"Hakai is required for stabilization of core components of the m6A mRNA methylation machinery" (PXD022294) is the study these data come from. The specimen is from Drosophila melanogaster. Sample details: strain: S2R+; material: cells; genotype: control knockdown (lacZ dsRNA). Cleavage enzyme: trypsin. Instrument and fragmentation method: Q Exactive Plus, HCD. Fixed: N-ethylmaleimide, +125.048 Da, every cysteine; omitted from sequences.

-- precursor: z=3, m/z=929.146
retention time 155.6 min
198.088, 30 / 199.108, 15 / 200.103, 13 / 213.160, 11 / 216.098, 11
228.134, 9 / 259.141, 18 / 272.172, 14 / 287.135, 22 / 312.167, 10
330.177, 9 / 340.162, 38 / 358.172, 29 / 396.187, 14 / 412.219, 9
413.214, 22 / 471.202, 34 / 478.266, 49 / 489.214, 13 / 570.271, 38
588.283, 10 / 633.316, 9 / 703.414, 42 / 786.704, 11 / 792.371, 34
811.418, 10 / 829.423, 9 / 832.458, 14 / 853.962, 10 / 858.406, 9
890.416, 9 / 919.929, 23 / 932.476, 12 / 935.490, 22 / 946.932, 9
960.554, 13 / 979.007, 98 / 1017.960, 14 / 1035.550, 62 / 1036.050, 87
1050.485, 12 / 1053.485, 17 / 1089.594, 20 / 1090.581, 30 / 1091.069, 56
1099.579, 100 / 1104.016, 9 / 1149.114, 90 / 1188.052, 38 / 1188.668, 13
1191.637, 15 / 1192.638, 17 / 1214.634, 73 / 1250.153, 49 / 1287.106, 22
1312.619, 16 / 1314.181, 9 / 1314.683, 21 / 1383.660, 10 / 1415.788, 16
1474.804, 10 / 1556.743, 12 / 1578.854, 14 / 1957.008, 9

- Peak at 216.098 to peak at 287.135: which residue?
  Measured gap 71.037 versus residue mass 71.037: a match to alanine (A).

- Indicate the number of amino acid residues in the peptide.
  25 amino acid residues.

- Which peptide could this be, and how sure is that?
  GTGAAMVQISYQYNLVEKEPKPSFK
Conf.: confident
Lower-ranked matches: -

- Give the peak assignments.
  198.088 -> b(3)-H2O, 200.103 -> internal-GAA, 213.160 -> internal-LV, 216.098 -> b(3), 228.134 -> internal-VQ, 259.141 -> a(4), 287.135 -> b(4), 330.177 -> a(5), 340.162 -> b(5)-H2O, 358.172 -> b(5), 471.202 -> b(6)-H2O, 478.266 -> y(4), 489.214 -> b(6), 570.271 -> b(7)-H2O, 588.283 -> b(7), 703.414 -> y(6), 811.418 -> b(9)-H2O, 829.423 -> b(9), 832.458 -> y(7), 853.962 -> y(14)++, 935.490 -> y(15)++, 960.554 -> y(8), 979.007 -> y(16)++, 1035.550 -> y(17)++, 1036.050 -> y(17)++ M+1, 1089.594 -> y(9), 1090.581 -> y(18)-H2O++, 1091.069 -> y(18)-NH3++, 1099.579 -> y(18)++, 1149.114 -> y(19)++, 1188.668 -> y(10), 1214.634 -> y(20)++, 1250.153 -> y(21)++, 1314.181 -> y(23)++, 1314.683 -> y(23)++ M+1, 1415.788 -> y(12), 1578.854 -> y(13), 1957.008 -> y(16)